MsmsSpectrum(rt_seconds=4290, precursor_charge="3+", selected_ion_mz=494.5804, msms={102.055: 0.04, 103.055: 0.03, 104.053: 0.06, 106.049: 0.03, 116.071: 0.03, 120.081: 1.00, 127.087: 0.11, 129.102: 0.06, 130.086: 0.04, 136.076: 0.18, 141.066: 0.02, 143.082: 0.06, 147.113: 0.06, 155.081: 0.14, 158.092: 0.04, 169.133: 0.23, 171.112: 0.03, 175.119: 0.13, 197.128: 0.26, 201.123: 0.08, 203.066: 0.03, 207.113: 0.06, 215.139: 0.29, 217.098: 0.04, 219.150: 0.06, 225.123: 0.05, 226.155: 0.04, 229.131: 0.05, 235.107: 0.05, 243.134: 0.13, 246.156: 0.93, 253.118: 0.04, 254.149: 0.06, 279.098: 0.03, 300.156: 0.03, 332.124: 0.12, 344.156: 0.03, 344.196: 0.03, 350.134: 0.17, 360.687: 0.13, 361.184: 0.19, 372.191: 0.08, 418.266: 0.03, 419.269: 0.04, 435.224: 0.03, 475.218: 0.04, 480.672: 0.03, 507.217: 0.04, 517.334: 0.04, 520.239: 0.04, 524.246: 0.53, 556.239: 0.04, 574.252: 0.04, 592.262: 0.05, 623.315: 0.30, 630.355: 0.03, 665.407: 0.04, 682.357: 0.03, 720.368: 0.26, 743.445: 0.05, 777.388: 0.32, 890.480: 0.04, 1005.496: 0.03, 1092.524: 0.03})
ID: ELFSDIGPVYDAR (0.99)
Modified residues: none
Elemental formula: C67H100N16O22
Mass error: -0.3 ppm
Intensity explained: 86%
Backbone bonds with an ion: 11 of 12
Identified fragments: 175.119 = y1+ | 246.156 = y2+ | 361.184 = y3+ | 524.246 = y4+ | 623.315 = y5+ | 720.368 = y6+ | 360.687 = y6++ | 777.388 = y7+ | 890.480 = y8+ | 1005.496 = y9+ | 1092.524 = y10+ | 243.134 = b2+ | 592.262 = b5+ | 158.092 = y1-NH3+ | 229.131 = y2-NH3+ | 344.156 = y3-NH3+ | 507.217 = y4-NH3+ | 225.123 = b2-H2O+ | 372.191 = b3-H2O+ | 574.252 = b5-H2O+ | 102.055 = a1+ | 215.139 = a2+ | 127.087 = int. GP-CO | 155.081 = int. GP | 169.133 = int. PV-CO | 171.112 = int. IG | 197.128 = int. PV | 203.066 = int. SD | 207.113 = int. FS-CO | 217.098 = int. FS-H2O | 235.107 = int. FS | 254.149 = int. GPV | 279.098 = int. YD | 332.124 = int. FSD-H2O | 350.134 = int. FSD | 475.218 = int. PVYD | 120.081 = imm F | 136.076 = imm Y

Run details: The sample originates from Drosophila melanogaster. Digestion: trypsin. Setup: Q Exactive, HCD.